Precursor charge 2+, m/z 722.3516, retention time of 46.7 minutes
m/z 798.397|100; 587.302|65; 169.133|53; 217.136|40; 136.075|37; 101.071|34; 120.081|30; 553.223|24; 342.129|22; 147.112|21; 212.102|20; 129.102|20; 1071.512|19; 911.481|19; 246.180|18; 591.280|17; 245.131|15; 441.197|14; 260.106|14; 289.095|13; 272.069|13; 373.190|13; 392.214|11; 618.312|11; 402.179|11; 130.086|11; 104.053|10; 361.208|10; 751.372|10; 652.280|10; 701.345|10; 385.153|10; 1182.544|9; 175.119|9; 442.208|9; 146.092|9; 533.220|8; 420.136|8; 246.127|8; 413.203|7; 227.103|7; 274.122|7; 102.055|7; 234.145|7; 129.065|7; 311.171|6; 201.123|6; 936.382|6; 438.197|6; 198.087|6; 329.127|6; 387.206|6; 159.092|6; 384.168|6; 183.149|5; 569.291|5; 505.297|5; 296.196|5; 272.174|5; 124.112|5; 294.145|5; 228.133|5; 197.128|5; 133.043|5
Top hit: LMQC(cam)LPNPEDVK (almost certain)
Modified residues: carbamidomethylation on C4
Precursor error: -0.8 ppm
Matched intensity: 65%
Bond coverage: 9 of 11
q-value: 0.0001
Protein: C4b-binding protein alpha chain (C4BPA, P04003)
Protein positions: 555-566
Measured neutral mass: 1442.689 Da
Order not fixed by the main ion series: L1-M2, P8-E9
Annotation: [(101.071, "immonium Q"), (102.055, "immonium E"), (104.053, "immonium M"), (129.102, "y1-H2O"), (130.086, "y1-NH3"), (133.043, "immonium C(cam)"), (147.112, "y1"), (212.102, "int PN"), (217.136, "a2"), (227.103, "int PE"), (245.131, "b2"), (246.127, "int C(cam)L-CO"), (246.180, "y2"), (260.106, "int MQ"), (274.122, "int C(cam)L"), (289.095, "int QC(cam)"), (342.129, "int PED"), (361.208, "y3"), (373.190, "b3"), (402.179, "int QC(cam)L"), (420.136, "int MQC(cam)"), (438.197, "int PNPE"), (441.197, "int PEDV"), (533.220, "b4"), (553.223, "int PNPED"), (569.291, "y5-H2O"), (587.302, "y5"), (591.280, "y10-H2O^2+"), (701.345, "y6"), (798.397, "y7"), (911.481, "y8"), (1071.512, "y9"), (1182.544, "y10-NH3")]

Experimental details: The study's record names Mycobacterium tuberculosis and Homo sapiens. Recorded for this sample: material: blood plasma; extract: FASP tryptic digest. The protein sample was treated with trypsin for digestion. Note that the data were acquired on Q Exactive with HCD fragmentation.